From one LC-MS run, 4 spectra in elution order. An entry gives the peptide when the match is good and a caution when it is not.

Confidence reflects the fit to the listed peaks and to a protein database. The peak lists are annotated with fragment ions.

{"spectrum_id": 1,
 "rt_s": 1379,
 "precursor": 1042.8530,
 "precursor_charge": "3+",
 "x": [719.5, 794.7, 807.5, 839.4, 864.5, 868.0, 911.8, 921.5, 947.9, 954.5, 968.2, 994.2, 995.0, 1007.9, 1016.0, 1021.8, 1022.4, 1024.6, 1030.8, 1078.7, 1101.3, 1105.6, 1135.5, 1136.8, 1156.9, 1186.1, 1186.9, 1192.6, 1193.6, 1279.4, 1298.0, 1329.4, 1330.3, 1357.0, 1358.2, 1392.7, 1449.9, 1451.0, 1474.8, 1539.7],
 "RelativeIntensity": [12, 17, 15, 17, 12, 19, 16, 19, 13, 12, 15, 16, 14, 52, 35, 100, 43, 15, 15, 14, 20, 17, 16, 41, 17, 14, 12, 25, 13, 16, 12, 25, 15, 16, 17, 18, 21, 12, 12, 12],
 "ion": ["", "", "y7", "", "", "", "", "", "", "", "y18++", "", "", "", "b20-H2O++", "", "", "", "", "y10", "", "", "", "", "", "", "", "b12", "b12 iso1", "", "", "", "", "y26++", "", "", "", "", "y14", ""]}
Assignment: KVADALTN(+0.98)AVAHVDDMPN(+0.98)ALSALSDLHAHK
Est. probability: 55%
Other candidates: KVADALTNAVAHVDDMPN(+0.98)ALSALSDLHAHK with an M+1 precursor (5%)
The extra dalton could be deamidation or an isotope peak.
Neutral mass: 3125.537 Da

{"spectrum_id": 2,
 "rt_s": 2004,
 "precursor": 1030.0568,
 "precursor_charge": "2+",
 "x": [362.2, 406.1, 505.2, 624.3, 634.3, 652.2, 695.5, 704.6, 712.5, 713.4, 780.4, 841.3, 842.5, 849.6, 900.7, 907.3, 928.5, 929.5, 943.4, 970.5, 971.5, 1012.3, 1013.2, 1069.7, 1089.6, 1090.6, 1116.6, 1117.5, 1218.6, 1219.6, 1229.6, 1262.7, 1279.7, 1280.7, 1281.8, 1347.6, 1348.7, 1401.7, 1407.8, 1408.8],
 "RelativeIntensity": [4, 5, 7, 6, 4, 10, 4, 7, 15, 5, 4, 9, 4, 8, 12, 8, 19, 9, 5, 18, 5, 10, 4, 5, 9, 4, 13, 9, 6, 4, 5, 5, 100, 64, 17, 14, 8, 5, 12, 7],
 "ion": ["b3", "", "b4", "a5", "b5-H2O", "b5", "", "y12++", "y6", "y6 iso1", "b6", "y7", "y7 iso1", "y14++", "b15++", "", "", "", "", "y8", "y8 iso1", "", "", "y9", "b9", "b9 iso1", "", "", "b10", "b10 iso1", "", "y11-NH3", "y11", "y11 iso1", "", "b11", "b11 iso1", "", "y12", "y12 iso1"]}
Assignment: VFDE(+14.02)FKPLVEEPQNLIK
Est. probability: 80%
Other candidates: VFD(+14.02)EFKPLVEEPQNLIK (10%)
The doubt is over which residue is modified.
Neutral mass: 2058.099 Da

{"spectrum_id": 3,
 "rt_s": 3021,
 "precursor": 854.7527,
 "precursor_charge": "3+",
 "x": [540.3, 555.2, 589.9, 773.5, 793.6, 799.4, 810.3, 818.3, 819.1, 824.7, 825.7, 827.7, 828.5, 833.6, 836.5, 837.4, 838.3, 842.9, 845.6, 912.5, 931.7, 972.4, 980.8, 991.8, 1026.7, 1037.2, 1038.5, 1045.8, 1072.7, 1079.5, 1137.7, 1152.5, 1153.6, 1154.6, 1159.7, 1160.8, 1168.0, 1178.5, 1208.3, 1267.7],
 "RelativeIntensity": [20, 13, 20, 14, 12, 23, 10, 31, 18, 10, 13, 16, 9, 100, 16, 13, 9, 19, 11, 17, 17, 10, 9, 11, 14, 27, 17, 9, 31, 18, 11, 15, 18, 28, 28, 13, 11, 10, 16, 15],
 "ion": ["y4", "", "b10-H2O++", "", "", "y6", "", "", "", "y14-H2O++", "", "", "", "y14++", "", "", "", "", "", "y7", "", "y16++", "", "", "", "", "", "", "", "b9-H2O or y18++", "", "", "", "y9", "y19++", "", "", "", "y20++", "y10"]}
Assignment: M(+15.99)PC(+57.02)AE(+14.02)DYLSVVLNQLC(+57.02)VLHE(+14.02)K
Est. probability: 70%
Neutral mass: 2561.236 Da

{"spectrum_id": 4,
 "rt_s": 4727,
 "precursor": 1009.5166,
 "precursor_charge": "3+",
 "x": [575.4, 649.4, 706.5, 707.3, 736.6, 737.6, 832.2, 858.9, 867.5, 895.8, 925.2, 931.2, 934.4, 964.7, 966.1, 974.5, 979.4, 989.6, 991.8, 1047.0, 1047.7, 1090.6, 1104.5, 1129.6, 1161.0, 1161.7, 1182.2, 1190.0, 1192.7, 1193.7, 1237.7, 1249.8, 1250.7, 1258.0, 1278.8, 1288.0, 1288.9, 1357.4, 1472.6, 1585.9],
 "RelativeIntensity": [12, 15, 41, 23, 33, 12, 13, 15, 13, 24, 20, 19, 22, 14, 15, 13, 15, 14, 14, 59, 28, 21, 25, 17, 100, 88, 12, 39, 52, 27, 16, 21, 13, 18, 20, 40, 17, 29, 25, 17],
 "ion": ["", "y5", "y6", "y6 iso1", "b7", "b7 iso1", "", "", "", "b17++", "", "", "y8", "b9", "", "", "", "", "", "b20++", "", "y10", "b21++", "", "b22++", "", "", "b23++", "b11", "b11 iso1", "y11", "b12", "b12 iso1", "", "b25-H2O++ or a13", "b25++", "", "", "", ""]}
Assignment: LPIIDIAPMDIGGPEQEFGVDIGPVC(+71.04)FL
Est. probability: 35%
Neutral mass: 3025.528 Da

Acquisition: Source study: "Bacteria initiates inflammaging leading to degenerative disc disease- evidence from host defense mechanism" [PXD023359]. Taxon: Homo sapiens. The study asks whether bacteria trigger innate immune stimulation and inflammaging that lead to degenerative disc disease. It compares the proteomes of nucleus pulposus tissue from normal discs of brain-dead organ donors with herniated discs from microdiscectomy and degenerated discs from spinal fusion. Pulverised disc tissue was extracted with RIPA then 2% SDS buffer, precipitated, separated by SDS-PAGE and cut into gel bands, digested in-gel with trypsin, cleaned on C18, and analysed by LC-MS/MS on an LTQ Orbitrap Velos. Sample conditions: clinical group: herniated disc. Cleaved with trypsin. Fragmentation: CID; instrument: LTQ Orbitrap Velos. Expect fragment mass errors of up to 0.5 m/z.